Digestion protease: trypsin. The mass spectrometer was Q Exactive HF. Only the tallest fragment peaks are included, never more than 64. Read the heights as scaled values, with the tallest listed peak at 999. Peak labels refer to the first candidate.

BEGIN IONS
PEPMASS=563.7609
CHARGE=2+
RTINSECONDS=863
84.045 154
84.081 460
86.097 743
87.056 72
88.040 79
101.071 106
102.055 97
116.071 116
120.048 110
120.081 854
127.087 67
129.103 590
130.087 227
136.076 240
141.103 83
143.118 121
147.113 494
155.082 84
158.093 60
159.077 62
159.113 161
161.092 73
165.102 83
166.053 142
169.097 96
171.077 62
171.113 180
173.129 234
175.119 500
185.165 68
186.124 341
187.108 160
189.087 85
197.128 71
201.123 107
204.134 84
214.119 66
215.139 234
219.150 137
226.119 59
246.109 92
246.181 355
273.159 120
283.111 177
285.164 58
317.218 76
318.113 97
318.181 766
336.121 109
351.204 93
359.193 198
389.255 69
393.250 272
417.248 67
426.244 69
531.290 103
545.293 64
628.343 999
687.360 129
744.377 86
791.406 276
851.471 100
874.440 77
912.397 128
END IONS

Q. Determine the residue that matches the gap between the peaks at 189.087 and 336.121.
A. The match is methionine (M) with oxidation: gap 147.034, residue mass 147.035.

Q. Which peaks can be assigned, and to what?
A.
175.119,y1 +R
531.290,y5
628.343,y6 +P
791.406,y7 +Y
189.087,b2 +ST
336.121,b3 +M[Oxidation]
158.093,y1-NH3
874.440,y8-CH4SO
171.077,b2-H2O
318.113,b3-H2O
161.092,a2
86.097,L/I immonium
88.040,D immonium
136.076,Y immonium

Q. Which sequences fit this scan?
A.
1. STM[Oxidation]YPGIADR | 99%